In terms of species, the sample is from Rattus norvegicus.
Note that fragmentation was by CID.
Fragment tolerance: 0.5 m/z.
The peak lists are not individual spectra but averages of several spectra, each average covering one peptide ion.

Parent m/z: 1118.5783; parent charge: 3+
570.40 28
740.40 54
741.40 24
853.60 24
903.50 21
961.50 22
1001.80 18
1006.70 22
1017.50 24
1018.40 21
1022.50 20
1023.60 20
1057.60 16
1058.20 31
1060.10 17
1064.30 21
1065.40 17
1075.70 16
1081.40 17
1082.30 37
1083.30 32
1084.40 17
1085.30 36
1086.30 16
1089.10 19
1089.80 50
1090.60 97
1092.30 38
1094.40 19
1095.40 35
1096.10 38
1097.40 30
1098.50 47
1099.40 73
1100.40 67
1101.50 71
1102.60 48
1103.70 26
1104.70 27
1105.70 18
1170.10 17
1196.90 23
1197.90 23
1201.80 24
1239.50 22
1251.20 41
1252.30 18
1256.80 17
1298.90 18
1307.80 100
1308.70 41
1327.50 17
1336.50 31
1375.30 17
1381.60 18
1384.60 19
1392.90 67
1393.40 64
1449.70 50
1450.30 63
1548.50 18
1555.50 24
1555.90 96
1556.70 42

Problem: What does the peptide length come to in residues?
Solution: Residue count: 31.

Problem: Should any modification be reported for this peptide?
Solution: No, there is none to report.

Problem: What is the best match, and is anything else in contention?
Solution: FGAPLFLSQPHFYNADPVLSEAVLGLNPDPK (confidence 99%)

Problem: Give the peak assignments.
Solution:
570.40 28 [y5]
740.40 54 [y7]
741.40 24 [y7 13C]
853.60 24 [y8]
903.50 21 [b16^2]
961.50 22 [b9]
1001.80 18 [b18^2]
1006.70 22 [y19^2]
1017.50 24 [?]
1018.40 21 [?]
1022.50 20 [?]
1023.60 20 [y10]
1057.60 16 [?]
1058.20 31 [b19^2]
1060.10 17 [?]
1064.30 21 [?]
1065.40 17 [?]
1075.70 16 [?]
1081.40 17 [?]
1082.30 37 [?]
1083.30 32 [?]
1084.40 17 [?]
1085.30 36 [?]
1086.30 16 [?]
1089.10 19 [?]
1089.80 50 [?]
1090.60 97 [?]
1092.30 38 [?]
1094.40 19 [?]
1095.40 35 [?]
1096.10 38 [?]
1097.40 30 [?]
1098.50 47 [?]
1099.40 73 [?]
1100.40 67 [?]
1101.50 71 [b20^2]
1102.60 48 [?]
1103.70 26 [?]
1104.70 27 [?]
1105.70 18 [?]
1170.10 17 [?]
1196.90 23 [?]
1197.90 23 [?]
1201.80 24 [b22^2]
1239.50 22 [y12]
1251.20 41 [b23^2]
1252.30 18 [?]
1256.80 17 [?]
1298.90 18 [b24-18^2]
1307.80 100 [b24^2]
1308.70 41 [?]
1327.50 17 [?]
1336.50 31 [b25^2]
1375.30 17 [?]
1381.60 18 [?]
1384.60 19 [?]
1392.90 67 [b26^2]
1393.40 64 [?]
1449.70 50 [b27^2]
1450.30 63 [?]
1548.50 18 [?]
1555.50 24 [?]
1555.90 96 [b29^2]
1556.70 42 [?]

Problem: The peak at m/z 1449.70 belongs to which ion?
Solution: The signal at m/z 1449.70 is annotated b27^2: the first 27 residues (FGAPLFLSQPHFYNADPVLSEAVLGLN), charge 2+.

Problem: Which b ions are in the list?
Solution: b9, b16, b18, b19, b20, b22, b23, b24, b25, b26, b27 and b29.

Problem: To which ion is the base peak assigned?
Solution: The ion b24^2 gives the peak at m/z 1307.80; it corresponds to the first 24 residues (FGAPLFLSQPHFYNADPVLSEAVL), charge 2+.

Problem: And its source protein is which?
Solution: Scavenger receptor class B member 1 (Scarb1, P97943), residues 336 to 366.